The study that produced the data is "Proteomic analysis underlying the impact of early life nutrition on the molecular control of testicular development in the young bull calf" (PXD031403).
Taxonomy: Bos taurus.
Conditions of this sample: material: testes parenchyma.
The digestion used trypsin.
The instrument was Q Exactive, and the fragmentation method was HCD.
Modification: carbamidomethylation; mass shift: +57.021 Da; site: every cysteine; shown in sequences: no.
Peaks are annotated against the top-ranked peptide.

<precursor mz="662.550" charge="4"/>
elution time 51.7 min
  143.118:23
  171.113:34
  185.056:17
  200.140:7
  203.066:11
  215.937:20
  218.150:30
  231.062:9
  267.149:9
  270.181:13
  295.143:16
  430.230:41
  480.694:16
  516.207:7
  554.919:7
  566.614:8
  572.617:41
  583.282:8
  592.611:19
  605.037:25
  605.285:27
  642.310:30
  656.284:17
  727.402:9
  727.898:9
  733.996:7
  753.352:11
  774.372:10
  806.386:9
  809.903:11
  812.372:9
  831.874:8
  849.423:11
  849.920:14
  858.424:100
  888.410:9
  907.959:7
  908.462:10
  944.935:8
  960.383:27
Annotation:
200.140: y2-H2O
203.066: a2
218.150: y2
231.062: b2
430.230: y4
554.919: y14^3+
605.037: y21^4+
605.285: y21^4+ M+1
642.310: y6
774.372: y13^2+
806.386: y21^3+
944.935: y16^2+
Best match: DDPTDSKPEDWDKPEHIPDPDAK
Posterior probability: 0.90
Matched intensity: 31%; Bonds covered: 7 of 22; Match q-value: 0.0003; Neutral mass: 2646.171 Da; Cleavage: one end was not made by the enzyme; Order taken from the database: P3-K7, P8-E9, W11-I17, P18-D19, P20-D21, A22-K23